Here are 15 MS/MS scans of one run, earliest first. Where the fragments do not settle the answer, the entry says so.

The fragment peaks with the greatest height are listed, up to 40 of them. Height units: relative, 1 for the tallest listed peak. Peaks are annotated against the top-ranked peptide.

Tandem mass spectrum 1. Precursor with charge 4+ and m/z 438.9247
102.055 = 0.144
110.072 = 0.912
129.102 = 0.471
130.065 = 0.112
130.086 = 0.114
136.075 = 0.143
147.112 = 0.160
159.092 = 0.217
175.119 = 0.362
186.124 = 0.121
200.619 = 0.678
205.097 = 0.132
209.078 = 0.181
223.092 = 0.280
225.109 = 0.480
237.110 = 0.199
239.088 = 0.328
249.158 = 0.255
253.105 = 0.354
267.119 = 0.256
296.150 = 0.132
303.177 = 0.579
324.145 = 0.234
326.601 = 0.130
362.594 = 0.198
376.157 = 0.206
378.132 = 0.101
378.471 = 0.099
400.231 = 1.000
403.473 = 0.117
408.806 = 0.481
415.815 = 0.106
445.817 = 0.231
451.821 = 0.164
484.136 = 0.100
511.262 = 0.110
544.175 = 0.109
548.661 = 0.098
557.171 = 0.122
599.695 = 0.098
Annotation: 175.119 [y1] | 303.177 [y3] | 400.231 [y4] | 200.619 [y4^2] | 324.145 [b2] | 362.594 [b5^2] | 484.136 [b7^2] | 548.661 [b8^2] | 408.806 [b9^3] | 451.821 [b10^3] | 511.262 [y5-H2O] | 296.150 [a2] | 102.055 [imm E] | 110.072 [imm H] | 159.092 [imm W]
Peptide call: HWSC[+57.0215]DENEKEPGAR + a potassium ion in place of a proton (+37.956 Da) (site open)
Est. probability: 0.90

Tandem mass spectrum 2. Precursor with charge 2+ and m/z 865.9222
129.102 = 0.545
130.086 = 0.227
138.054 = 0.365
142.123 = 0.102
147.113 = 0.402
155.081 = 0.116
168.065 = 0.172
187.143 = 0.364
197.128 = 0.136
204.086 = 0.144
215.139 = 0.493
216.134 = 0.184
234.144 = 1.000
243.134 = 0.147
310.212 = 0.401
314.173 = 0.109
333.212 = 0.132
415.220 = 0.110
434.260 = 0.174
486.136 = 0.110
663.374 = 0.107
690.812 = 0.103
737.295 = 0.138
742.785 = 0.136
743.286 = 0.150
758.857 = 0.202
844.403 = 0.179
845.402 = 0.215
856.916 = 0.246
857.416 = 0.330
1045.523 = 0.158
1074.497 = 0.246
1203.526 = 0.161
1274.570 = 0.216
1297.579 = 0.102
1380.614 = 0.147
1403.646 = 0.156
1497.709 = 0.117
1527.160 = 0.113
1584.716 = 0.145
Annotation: 147.113 [y1] | 234.144 [y2] | 333.212 [y3] | 434.260 [y4] | 663.374 [y7] | 1203.526 [y13] | 1274.570 [y14] | 1403.646 [y15] | 758.857 [y16^2] | 215.139 [b2] | 1297.579 [b14] | 1497.709 [b16] | 1584.716 [b17] | 129.102 [y1-H2O] | 130.086 [y1-NH3] | 216.134 [y2-H2O] | 197.128 [b2-H2O] | 310.212 [b3-H2O] | 1380.614 [b15-H2O] | 187.143 [a2] | 856.916 [precursor-H2O^2] | 857.416 [precursor-NH3^2] | 243.134 [int. LE] | 415.220 [int. TLEA]
Peptide call: LTLEAEGSSASSAATVSK plus a sodium ion in place of a proton (+21.982 Da), site not determined
Est. probability: 0.90

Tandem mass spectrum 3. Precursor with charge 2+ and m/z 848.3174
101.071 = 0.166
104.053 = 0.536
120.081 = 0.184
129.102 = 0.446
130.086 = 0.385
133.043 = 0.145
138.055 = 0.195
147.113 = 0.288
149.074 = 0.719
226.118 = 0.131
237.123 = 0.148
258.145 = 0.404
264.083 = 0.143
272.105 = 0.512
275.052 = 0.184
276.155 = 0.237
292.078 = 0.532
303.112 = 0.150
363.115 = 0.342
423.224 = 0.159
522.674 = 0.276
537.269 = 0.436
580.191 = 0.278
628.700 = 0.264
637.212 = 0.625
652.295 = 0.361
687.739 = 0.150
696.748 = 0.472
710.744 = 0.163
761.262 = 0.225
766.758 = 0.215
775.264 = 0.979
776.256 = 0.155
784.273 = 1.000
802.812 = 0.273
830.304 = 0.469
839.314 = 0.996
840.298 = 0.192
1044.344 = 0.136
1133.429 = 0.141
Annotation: 147.113 [y1] | 276.155 [y2] | 423.224 [y3] | 537.269 [y4] | 652.295 [y5] | 292.078 [b2] | 363.115 [b3] | 1044.344 [b10] | 129.102 [y1-H2O] | 130.086 [y1-NH3] | 258.145 [y2-H2O] | 264.083 [a2] | 839.314 [precursor-H2O^2] | 303.112 [int. C[+57.0215]AA] | 104.053 [imm M] | 120.081 [imm F] | 133.043 [imm C(cam)]
Peptide call: MC[+57.0215]AAEAAVSDDNFEK, carrying a calcium ion in place of two protons (+37.947 Da) at an undetermined site
Est. probability: 0.90

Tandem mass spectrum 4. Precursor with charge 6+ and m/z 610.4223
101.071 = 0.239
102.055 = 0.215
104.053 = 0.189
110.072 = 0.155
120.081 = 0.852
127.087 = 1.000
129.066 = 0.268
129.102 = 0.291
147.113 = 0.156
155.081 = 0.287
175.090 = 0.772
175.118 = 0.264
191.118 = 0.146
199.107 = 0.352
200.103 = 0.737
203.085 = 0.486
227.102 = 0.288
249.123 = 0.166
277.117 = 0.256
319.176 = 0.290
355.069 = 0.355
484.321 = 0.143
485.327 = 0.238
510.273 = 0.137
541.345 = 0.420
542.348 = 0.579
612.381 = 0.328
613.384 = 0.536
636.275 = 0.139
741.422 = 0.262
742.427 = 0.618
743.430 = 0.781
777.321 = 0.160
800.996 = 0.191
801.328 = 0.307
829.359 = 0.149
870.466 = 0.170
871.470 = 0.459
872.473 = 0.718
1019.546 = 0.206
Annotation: no assignments
Peptide call: not identified

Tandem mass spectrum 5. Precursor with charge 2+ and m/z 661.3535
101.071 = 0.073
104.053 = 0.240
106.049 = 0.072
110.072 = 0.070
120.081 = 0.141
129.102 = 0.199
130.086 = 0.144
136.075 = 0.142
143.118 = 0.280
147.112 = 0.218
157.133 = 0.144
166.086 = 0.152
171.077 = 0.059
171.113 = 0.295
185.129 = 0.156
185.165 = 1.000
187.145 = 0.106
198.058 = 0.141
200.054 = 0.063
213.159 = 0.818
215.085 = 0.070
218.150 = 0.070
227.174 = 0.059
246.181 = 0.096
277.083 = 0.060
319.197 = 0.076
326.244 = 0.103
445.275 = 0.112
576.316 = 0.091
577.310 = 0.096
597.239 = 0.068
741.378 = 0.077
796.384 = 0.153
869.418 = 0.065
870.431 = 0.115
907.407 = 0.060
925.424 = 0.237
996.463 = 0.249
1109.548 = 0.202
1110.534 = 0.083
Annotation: 147.112 [y1] | 218.150 [y2] | 319.197 [y3] | 796.384 [y7] | 925.424 [y8] | 996.463 [y9] | 1109.548 [y10] | 213.159 [b2] | 326.244 [b3] | 129.102 [y1-H2O] | 130.086 [y1-NH3] | 576.316 [y5-H2O] | 907.407 [y8-H2O] | 185.165 [a2] | 157.133 [int. LA-CO] | 185.129 [int. LA] | 227.174 [int. IL] | 101.071 [imm Q] | 120.081 [imm F]
Peptide call: VILAESDQFTAK
Est. probability: 0.99

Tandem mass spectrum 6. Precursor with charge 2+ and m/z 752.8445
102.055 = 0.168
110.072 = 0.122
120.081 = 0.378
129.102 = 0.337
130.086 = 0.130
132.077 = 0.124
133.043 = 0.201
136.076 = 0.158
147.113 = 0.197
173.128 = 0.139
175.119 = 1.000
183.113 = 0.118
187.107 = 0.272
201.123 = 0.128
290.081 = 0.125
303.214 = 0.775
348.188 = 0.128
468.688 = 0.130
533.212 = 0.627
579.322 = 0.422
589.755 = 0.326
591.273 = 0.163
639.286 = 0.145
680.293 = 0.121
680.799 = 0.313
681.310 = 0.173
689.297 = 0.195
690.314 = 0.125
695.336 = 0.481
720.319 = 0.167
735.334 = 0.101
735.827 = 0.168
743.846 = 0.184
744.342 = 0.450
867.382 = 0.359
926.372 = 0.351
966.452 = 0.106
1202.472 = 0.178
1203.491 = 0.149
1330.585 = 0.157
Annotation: no assignments
Peptide call: none found

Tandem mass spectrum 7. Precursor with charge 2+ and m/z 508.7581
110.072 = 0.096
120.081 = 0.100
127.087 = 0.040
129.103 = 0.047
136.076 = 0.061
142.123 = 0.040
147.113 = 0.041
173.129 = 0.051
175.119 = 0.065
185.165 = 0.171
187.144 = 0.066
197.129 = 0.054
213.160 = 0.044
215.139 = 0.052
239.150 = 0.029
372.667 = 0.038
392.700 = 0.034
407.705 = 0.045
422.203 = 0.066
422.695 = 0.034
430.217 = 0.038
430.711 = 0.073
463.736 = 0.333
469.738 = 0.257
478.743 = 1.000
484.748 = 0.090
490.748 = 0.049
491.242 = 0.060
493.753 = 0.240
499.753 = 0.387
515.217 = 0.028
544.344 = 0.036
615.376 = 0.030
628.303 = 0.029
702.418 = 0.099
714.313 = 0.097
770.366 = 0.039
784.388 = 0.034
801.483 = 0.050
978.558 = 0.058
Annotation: no assignments
Peptide call: no peptide assigned

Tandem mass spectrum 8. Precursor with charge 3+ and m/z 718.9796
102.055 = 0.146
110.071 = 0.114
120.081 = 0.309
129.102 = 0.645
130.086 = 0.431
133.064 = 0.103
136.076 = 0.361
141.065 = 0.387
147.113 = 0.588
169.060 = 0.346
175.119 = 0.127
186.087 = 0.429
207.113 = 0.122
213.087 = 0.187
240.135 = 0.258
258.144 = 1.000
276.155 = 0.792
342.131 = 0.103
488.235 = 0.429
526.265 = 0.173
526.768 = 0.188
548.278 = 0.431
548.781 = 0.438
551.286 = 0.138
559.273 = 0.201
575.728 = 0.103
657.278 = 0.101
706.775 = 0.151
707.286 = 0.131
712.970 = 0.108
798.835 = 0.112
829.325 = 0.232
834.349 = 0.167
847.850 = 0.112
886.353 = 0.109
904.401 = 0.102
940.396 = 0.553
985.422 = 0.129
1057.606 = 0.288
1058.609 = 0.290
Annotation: 147.113 [y1] | 276.155 [y2] | 488.235 [y4] | 559.273 [y5] | 985.422 [y17^2] | 186.087 [b2] | 829.325 [b7] | 886.353 [b8] | 706.775 [b12^2] | 798.835 [b14^2] | 834.349 [b15^2] | 940.396 [b17^2] | 129.102 [y1-H2O] | 130.086 [y1-NH3] | 258.144 [y2-H2O] | 169.060 [b2-NH3] | 712.970 [precursor-H2O^3] | 213.087 [int. PD] | 342.131 [int. PDE] | 102.055 [imm E] | 120.081 [imm F]
Peptide call: ANPDRC[+57.0215]DGIEFDAIAPDEK with a sodium ion in place of a proton (+21.982 Da) (unlocalised)
Est. probability: 0.40
Other possibilities: anything else 0.60

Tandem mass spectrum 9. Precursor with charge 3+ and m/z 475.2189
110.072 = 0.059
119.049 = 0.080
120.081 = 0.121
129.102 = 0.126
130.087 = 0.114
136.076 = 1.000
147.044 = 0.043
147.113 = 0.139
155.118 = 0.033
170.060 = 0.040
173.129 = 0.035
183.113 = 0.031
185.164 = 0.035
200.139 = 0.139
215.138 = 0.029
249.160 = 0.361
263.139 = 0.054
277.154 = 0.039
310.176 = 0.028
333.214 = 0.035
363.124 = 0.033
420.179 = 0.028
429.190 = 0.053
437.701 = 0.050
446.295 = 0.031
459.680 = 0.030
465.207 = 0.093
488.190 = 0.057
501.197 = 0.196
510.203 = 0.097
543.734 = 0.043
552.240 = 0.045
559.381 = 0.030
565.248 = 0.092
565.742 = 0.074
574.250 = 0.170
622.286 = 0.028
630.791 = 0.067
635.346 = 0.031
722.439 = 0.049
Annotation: 147.113 [y1] | 310.176 [y2] | 437.701 [y7^2] | 574.250 [y10^2] | 630.791 [y11^2] | 277.154 [b2] | 129.102 [y1-H2O] | 130.087 [y1-NH3] | 429.190 [y7-NH3^2] | 565.248 [y10-H2O^2] | 565.742 [y10-NH3^2] | 622.286 [y11-NH3^2] | 249.160 [a2] | 215.138 [int. IT] | 136.076 [imm Y]
Peptide call: YITGDQLGDLYK and a calcium ion in place of two protons (+37.947 Da), position not fixed by the fragments
Est. probability: 0.40
Other possibilities: anything else 0.60

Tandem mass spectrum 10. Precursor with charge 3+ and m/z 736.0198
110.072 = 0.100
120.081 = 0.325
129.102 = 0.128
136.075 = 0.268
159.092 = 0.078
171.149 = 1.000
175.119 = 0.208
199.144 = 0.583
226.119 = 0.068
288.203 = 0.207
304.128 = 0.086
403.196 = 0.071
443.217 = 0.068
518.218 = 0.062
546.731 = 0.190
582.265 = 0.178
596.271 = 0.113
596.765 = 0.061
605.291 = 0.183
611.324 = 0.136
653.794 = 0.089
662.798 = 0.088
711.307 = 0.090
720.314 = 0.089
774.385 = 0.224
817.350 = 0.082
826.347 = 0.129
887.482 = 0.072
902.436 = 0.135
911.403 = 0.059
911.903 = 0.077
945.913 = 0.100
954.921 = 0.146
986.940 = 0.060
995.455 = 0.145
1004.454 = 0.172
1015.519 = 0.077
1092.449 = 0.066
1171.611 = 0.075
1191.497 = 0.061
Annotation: 175.119 [y1] | 288.203 [y2] | 611.324 [y5] | 774.385 [y6] | 902.436 [y7] | 1015.519 [y8] | 1171.611 [y10] | 662.798 [y11^2] | 720.314 [y12^2] | 826.347 [y14^2] | 911.403 [y16^2] | 954.921 [y17^2] | 1004.454 [y18^2] | 199.144 [b2] | 1092.449 [b11] | 443.217 [y7-NH3^2] | 653.794 [y11-H2O^2] | 711.307 [y12-H2O^2] | 817.350 [y14-H2O^2] | 945.913 [y17-H2O^2] | 995.455 [y18-H2O^2] | 171.149 [a2] | 110.072 [imm H] | 136.075 [imm Y] | 911.903 [y16^2 M+1]
Peptide call: VVVSGLPDDDGVIQYGHELR and a calcium ion in place of two protons (+37.947 Da), position not fixed by the fragments
Est. probability: 0.90

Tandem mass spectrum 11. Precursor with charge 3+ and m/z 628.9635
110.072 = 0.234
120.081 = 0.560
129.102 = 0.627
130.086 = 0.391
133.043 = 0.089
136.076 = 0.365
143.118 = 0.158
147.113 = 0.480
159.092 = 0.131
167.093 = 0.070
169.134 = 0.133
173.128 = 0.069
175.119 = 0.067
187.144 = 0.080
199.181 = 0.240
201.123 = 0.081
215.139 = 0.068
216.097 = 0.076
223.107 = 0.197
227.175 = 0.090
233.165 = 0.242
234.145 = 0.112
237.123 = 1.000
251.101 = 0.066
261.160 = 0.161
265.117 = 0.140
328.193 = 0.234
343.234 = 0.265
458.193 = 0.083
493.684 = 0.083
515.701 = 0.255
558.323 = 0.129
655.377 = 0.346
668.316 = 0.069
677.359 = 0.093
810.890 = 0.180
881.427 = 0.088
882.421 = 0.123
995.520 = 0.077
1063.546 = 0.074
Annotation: 147.113 [y1] | 343.234 [y3] | 558.323 [y6] | 655.377 [y7] | 328.193 [y7^2] | 1063.546 [y11] | 810.890 [y15^2] | 265.117 [b2] | 515.701 [b8^2] | 129.102 [y1-H2O] | 130.086 [y1-NH3] | 237.123 [a2] | 173.128 [int. LS-CO] | 201.123 [int. LS] | 216.097 [int. GSA] | 223.107 [int. D[+21.9819]L-CO] | 251.101 [int. D[+21.9819]L] | 110.072 [imm H] | 120.081 [imm F] | 136.076 [imm Y] | 159.092 [imm W]
Peptide call: TYFSHWADLSPGSAPVK with a sodium ion in place of a proton (+21.982 Da); the site is not settled
Est. probability: 0.40
Other possibilities: anything else 0.60

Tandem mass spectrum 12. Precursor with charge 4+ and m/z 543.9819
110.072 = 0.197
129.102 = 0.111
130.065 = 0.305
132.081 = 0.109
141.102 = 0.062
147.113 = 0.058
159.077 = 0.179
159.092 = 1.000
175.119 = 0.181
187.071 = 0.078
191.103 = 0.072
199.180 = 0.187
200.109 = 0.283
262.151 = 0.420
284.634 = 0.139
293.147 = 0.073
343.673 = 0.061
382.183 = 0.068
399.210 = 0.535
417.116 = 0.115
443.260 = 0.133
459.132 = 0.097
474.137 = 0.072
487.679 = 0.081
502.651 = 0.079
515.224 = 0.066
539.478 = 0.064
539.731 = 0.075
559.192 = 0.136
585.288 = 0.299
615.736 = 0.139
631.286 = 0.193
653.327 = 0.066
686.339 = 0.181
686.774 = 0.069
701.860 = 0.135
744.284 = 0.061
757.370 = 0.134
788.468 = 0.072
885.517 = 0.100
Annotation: 175.119 [y1] | 262.151 [y2] | 399.210 [y3] | 200.109 [y3^2] | 585.288 [y4] | 293.147 [y4^2] | 686.339 [y5] | 343.673 [y5^2] | 757.370 [y6] | 515.224 [y18^4] | 187.071 [b2] | 382.183 [y3-NH3] | 191.103 [y3-H2O^2] | 284.634 [y4-NH3^2] | 159.077 [a2] | 539.478 [precursor-H2O^4] | 110.072 [imm H] | 159.092 [imm W] | 539.731 [precursor-H2O^4 M+1]
Peptide call: DAGESGYDNGIIWATWHSR, carrying a calcium ion in place of two protons (+37.947 Da) at an undetermined site
Est. probability: 0.40
Other possibilities: anything else 0.60

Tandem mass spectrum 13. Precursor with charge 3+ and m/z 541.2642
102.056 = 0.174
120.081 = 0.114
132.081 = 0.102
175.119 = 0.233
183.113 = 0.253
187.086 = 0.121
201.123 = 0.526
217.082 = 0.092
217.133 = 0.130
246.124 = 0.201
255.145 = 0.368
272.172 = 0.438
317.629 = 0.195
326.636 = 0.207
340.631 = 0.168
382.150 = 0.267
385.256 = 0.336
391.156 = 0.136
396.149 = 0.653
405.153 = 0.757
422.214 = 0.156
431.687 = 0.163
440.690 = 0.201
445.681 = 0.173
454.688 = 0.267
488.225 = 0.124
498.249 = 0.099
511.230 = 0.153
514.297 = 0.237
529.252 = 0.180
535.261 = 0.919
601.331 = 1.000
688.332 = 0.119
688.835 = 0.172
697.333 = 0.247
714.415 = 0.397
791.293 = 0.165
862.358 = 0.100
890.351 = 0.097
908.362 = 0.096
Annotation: 175.119 [y1] | 272.172 [y2] | 385.256 [y3] | 514.297 [y4] | 601.331 [y5] | 714.415 [y6] | 697.333 [y12^2] | 498.249 [y13^3] | 255.145 [y2-NH3] | 688.332 [y12-H2O^2] | 688.835 [y12-NH3^2] | 791.293 [b7-H2O] | 102.056 [a1] | 201.123 [a2] | 535.261 [precursor-H2O^3] | 217.082 [int. SE]
Peptide call: EVENAVEVISEIPR and a potassium ion in place of a proton (+37.956 Da), position not fixed by the fragments
Est. probability: 0.90

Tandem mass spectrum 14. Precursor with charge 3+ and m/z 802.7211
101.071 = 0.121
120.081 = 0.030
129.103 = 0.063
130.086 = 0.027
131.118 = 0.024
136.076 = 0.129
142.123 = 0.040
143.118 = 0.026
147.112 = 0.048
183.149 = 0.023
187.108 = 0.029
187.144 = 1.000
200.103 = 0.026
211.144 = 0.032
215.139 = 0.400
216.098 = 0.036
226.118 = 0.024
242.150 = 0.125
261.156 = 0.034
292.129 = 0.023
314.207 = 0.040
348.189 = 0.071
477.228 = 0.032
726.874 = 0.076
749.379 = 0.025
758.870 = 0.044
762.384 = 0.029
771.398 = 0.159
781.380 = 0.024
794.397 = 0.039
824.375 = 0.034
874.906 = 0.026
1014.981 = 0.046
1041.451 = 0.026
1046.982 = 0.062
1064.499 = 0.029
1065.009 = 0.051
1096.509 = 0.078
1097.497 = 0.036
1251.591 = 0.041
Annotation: 147.112 [y1] | 261.156 [y2] | 348.189 [y3] | 477.228 [y4] | 824.375 [y7] | 874.906 [y14^2] | 1046.982 [y17^2] | 1096.509 [y18^2] | 215.139 [b2] | 314.207 [b3] | 129.103 [y1-H2O] | 130.086 [y1-NH3] | 1014.981 [y17-CH4SO^2] | 187.144 [a2] | 187.108 [int. VS] | 216.098 [int. SQ] | 242.150 [int. QI] | 292.129 [int. YQ] | 101.071 [imm Q] | 136.076 [imm Y]
Peptide call: TIVSQEEQIYQLQSM[+15.9949]LESNK plus a sodium ion in place of a proton (+21.982 Da), site not determined
Est. probability: 0.40
Other possibilities: anything else 0.60

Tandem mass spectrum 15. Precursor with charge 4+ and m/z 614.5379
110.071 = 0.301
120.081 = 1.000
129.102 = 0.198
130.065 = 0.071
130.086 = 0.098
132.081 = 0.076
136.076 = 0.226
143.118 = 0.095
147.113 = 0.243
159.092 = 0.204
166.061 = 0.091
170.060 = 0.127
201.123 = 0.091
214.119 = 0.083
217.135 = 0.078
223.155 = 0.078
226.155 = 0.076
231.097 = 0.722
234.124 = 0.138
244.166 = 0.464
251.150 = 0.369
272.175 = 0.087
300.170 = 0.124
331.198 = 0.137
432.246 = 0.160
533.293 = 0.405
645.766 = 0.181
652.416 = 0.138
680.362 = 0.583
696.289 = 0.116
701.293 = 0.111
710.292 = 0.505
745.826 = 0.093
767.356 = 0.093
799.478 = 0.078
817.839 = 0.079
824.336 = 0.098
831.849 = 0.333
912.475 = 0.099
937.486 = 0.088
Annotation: 147.113 [y1] | 244.166 [y2] | 331.198 [y3] | 432.246 [y4] | 533.293 [y5] | 680.362 [y6] | 251.150 [b2] | 645.766 [b11^2] | 710.292 [b12^2] | 831.849 [b15^2] | 129.102 [y1-H2O] | 130.086 [y1-NH3] | 226.155 [y2-H2O] | 223.155 [a2] | 201.123 [int. LS] | 214.119 [int. NV] | 110.071 [imm H] | 120.081 [imm F]
Peptide call: LHSEQDNVLSEEVSGIFTTSPK with a calcium ion in place of two protons (+37.947 Da) (unlocalised)
Est. probability: 0.90

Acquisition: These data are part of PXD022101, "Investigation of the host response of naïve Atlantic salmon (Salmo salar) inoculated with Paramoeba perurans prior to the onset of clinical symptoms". Sample: Salmo salar. Experimental condition: material: blood serum. The digestion used trypsin. Fragment spectra were generated by HCD and measured on Q Exactive.